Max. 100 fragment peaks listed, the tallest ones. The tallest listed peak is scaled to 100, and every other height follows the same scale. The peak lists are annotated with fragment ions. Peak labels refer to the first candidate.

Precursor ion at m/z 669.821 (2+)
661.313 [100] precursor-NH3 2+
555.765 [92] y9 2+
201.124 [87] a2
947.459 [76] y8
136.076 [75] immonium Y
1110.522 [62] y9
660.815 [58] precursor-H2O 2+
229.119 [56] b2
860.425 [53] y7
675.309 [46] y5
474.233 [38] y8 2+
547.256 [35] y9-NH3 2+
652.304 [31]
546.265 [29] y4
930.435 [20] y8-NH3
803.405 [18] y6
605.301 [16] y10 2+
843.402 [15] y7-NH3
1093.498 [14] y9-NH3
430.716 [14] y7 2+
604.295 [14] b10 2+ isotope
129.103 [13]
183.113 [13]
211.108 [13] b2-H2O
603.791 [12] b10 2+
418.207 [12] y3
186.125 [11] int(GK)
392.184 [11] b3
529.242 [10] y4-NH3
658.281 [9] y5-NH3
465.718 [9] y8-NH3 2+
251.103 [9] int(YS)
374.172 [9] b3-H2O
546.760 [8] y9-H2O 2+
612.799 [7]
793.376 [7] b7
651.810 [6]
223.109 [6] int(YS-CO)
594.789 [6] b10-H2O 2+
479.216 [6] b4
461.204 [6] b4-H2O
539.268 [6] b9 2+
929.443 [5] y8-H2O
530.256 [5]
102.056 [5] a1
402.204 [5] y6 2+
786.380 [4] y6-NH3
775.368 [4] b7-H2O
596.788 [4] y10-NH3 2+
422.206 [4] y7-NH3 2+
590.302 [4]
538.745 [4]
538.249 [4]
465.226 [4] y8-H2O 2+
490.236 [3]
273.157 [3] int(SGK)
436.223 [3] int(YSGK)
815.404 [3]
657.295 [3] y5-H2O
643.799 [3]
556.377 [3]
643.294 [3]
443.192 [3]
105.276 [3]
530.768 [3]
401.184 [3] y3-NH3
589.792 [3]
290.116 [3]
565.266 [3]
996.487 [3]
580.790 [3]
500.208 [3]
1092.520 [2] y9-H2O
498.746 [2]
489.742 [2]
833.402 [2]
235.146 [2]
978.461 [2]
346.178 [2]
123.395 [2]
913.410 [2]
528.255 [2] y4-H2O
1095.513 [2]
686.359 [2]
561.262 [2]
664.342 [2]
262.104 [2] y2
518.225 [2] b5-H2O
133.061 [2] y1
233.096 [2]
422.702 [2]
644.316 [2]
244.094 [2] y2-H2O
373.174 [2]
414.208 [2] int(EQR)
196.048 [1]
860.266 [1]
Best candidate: EVYSGKEQREN
Probability correct: 99%
Modified residues: none | Formula: C55H87N17O22 | Calculated monoisotopic mass: 1337.6212 Da | Bond coverage: 10 of 10 | Protein: Hypoxanthine phosphoribosyltransferase (SAMN02745219_02441, A0A1M6IW22) | Residues: 175-185 | Precursor neutral mass: 1337.627 Da | Residues the ladder does not order: none

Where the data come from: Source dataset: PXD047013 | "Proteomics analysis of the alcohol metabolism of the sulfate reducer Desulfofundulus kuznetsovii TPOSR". The biological source of the sample is Desulfofundulus sp. TPOSR. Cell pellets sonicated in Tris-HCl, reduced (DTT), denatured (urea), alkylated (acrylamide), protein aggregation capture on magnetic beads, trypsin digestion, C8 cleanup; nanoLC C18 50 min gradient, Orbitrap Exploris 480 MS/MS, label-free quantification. Sample conditions: strain: TPOSR (DSM 110707); genome: GCF_011393055.1; material: cells; treatment: lactate (20 mM) as electron donor; time: mid-exponential phase. Digested with trypsin. Note that the data were acquired on Orbitrap Exploris 480 with HCD fragmentation.